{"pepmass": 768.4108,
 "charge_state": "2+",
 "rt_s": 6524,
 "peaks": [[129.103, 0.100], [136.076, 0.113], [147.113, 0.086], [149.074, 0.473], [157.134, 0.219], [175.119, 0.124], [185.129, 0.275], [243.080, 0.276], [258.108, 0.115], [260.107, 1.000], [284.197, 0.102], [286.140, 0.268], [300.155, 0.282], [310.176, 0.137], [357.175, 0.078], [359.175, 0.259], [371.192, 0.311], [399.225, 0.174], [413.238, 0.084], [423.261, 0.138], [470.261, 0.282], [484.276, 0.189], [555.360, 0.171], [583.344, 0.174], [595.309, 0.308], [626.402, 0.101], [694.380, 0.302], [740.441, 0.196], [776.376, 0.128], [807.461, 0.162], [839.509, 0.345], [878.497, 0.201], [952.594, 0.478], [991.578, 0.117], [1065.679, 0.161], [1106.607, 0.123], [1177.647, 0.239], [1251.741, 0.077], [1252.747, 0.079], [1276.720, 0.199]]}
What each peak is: y1 (147.113), y2 (310.176), y3 (423.261), y5 (595.309), y6 (694.380), y7 (807.461), y8 (878.497), y9 (991.578), y10 (1106.607), y11 (1177.647), y12 (1276.720), b2 (260.107), b3 (359.175), y1-H2O (129.103), b2-NH3 (243.080), internal LA-CO (157.134), internal LA (185.129), internal AIV (284.197), internal VAD (286.140), internal ADL (300.155), internal ADLA (371.192), internal VADL (399.225), internal DLAI (413.238), Y immonium (136.076)
Ranked matches:
#1 MQVADLAIVGDLYK | 99%
Modifications: none | Elemental formula: C69H114N16O21S | Theoretical neutral mass: 1534.8065 Da | Precursor mass error: +0.3 ppm | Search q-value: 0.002 | Cleavage: one end was not made by the enzyme | Stretches of unproven order: M1-Q2, G10-D11

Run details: Conditions of this sample: organism: Clostridium kluyveri-dominated enrichment culture; material: cell pellet; medium: mineral medium. The digest was prepared with trypsin. Instrument: Q Exactive; fragmentation: HCD.